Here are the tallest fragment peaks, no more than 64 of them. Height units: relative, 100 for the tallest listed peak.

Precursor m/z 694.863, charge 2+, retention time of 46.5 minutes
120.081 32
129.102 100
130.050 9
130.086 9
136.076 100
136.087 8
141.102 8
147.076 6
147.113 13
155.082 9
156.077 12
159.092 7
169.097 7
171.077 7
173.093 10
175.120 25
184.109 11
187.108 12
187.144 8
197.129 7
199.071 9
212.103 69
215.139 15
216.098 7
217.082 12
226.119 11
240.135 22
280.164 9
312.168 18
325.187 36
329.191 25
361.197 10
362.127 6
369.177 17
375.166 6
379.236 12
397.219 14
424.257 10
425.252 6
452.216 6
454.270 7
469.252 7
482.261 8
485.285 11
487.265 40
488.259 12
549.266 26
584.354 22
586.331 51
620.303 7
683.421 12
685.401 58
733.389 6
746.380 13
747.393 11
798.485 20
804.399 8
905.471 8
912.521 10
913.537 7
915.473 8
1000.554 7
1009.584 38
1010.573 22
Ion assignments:
136.076 imm. Y
175.120 y1
199.071 b2-H2O
217.082 b2
312.168 y3-NH3
325.187 int. PNI
329.191 y3
375.166 int. YPN
424.257 int. PNIV
469.252 y5-H2O
487.265 y5
586.331 y6
685.401 y7
798.485 y8
912.521 y9
1009.584 y10
Top hit: ESYPNIVVGTPGR - very high, 99%
Chemical formula: C61H97N17O20; Calculated monoisotopic mass: 1387.7096 Da; Cleavages seen: 9 of 12; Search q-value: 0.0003; Precursor neutral mass: 1387.711 Da

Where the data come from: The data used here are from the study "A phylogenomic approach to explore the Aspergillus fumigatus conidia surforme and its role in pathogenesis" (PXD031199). Recorded for this sample: material: conidial surface peptides (trypsin shaving); medium: potato dextrose agar. The protease here was trypsin. Acquired on Q Exactive HF.